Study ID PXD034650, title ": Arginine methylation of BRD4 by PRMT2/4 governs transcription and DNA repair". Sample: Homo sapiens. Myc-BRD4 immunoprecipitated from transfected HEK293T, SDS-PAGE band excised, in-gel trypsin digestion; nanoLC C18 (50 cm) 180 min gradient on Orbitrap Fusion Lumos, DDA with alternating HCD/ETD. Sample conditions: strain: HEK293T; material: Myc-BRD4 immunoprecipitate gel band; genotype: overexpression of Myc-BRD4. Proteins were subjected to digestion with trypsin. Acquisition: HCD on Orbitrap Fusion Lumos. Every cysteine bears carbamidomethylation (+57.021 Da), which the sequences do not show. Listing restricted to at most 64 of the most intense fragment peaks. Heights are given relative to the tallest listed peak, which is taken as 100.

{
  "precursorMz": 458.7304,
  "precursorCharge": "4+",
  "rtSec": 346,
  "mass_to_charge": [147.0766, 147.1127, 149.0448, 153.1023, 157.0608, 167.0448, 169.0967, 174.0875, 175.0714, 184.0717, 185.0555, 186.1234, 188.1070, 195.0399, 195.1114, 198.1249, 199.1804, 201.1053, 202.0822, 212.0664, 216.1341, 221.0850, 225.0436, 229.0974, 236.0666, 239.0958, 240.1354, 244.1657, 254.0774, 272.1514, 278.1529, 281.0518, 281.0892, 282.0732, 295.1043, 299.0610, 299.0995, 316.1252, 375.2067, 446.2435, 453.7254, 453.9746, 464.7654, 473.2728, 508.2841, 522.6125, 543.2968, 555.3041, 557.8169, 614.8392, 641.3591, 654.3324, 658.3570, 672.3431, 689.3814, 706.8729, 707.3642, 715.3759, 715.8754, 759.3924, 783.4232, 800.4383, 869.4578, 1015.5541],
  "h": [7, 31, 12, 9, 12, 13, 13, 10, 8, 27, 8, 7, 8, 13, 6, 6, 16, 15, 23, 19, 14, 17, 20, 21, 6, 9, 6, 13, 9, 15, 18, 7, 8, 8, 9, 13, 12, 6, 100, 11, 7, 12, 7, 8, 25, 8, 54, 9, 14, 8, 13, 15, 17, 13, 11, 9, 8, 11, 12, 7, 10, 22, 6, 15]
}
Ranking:
#1 NNSSNSNVSKKEPAPMK: 99%
Modified residues: none
Calculated monoisotopic mass: 1830.8894 Da
Taxon: Homo sapiens
Measured neutral mass: 1830.892 Da
Residues whose order the peaks leave open: N1-S3
What each peak is:
  147.11 y1 +K
  278.15 y2 +M
  375.21 y3 +P
  188.11 y3^2
  446.24 y4 +A
  543.30 y5 +P
  272.15 y5^2
  672.34 y6 +E
  800.44 y7 +K
  464.77 y8^2 +K
  1015.55 y9 +S
  508.28 y9^2
  557.82 y10^2 +V
  614.84 y11^2 +N
  658.36 y12^2 +S
  715.38 y13^2 +N
  316.13 b3 +NNS
  654.33 y6-H2O
  212.07 b2-NH3
  299.10 b3-NH3
  147.08 int(SS-CO)
  157.06 int(SS-H2O)
  169.10 int(PA)
  174.09 int(NS-CO)
  175.07 int(SS)
  184.07 int(NS-H2O)
  198.12 int(SK-H2O)
  202.08 int(NS)
  216.13 int(SK)
  473.27 int(SKKE)
  715.88 y13^2 M+1